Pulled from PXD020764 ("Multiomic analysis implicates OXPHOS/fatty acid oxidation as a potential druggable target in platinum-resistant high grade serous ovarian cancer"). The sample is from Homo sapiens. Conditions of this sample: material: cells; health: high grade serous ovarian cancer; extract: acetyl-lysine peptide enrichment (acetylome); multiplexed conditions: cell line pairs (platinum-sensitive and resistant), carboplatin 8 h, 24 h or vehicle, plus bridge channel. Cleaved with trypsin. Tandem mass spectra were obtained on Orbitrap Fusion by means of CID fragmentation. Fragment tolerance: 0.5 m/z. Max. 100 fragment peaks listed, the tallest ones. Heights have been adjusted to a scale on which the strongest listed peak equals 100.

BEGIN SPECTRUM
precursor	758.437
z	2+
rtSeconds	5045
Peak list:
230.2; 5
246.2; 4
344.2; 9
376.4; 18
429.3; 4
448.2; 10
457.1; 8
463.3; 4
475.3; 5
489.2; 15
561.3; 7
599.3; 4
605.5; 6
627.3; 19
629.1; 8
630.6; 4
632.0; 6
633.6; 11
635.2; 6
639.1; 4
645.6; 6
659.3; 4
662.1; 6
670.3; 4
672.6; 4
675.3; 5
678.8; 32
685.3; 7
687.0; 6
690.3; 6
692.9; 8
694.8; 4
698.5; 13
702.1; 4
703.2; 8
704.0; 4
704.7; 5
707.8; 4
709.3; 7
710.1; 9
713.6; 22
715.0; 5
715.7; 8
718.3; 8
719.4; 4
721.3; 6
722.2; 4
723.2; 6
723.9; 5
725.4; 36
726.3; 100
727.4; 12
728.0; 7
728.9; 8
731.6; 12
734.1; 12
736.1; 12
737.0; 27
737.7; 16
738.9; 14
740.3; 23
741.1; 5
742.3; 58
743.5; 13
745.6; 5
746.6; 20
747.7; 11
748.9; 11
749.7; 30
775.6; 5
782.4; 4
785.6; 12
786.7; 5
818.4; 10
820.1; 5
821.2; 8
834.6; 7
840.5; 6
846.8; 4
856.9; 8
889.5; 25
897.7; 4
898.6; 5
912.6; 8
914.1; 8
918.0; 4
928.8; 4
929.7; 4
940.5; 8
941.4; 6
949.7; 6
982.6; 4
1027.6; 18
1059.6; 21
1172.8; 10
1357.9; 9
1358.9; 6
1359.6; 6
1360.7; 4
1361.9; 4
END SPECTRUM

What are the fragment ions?
y4 (489.2); y6 (731.6); y7 (818.4); y8 (889.5); y9 (1059.6); y10 (1172.8); b1 (344.2); b3 (627.3); b4 (698.5); b5 (785.6); b6 (898.6); b7 (1027.6); a2 (429.3); a3 (599.3); precursor-H2O++ (749.7); b5 isotope (786.7)

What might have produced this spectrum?
- [TMT6plex]-NLK[Acetyl]ASLENSLR	0.99